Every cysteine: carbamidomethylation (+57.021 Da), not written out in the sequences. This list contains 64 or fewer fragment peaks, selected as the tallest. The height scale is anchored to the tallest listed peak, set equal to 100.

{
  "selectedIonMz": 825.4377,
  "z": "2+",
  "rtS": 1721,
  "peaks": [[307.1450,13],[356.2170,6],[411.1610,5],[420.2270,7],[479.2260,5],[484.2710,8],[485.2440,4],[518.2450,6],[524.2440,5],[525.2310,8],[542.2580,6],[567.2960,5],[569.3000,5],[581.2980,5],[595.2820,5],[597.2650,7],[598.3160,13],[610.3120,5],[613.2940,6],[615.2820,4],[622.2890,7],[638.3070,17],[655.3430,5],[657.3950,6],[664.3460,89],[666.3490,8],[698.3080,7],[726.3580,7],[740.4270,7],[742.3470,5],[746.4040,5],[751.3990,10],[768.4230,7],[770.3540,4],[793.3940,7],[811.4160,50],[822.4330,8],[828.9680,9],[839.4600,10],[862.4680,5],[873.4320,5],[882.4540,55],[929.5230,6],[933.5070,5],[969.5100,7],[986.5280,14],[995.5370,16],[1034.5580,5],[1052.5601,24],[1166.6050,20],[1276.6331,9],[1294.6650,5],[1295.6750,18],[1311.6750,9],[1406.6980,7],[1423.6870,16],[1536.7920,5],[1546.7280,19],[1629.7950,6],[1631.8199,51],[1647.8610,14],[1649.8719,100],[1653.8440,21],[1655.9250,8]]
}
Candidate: LLEQNGLAFPFICK - confident
Modified residues: only the fixed ones | Calculated mass: 1648.8647 Da | Mass error: -2.3 ppm | Share of listed intensity explained: 62% | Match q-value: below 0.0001 | Source protein: Inositol-tetrakisphosphate 1-kinase (Itpk1, Q8BYN3) | Neutral mass: 1648.861 Da | Order not shown by the fragments: C13-K14
Fragment assignments:
* 307.1450 = y2
* 420.2270 = y3
* 567.2960 = y4
* 664.3460 = y5
* 811.4160 = y6
* 882.4540 = y7
* 995.5370 = y8
* 1052.5601 = y9
* 1166.6050 = y10
* 1294.6650 = y11
* 1423.6870 = y12
* 1536.7920 = y13
* 356.2170 = b3
* 484.2710 = b4
* 598.3160 = b5
* 655.3430 = b6
* 768.4230 = b7
* 839.4600 = b8
* 986.5280 = b9
* 581.2980 = b5-NH3
* 638.3070 = b6-NH3
* 751.3990 = b7-NH3
* 822.4330 = b8-NH3
* 969.5100 = b9-NH3
* 740.4270 = a7
* 1649.8719 = precursor
* 518.2450 = PFIC internal

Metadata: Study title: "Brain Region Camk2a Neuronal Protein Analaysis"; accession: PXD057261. Sample: Mus musculus. The sample: extract: BONCAT-labelled protein enrichment (DBCO beads). The protease used was trypsin. Spectrometer: timsTOF Pro.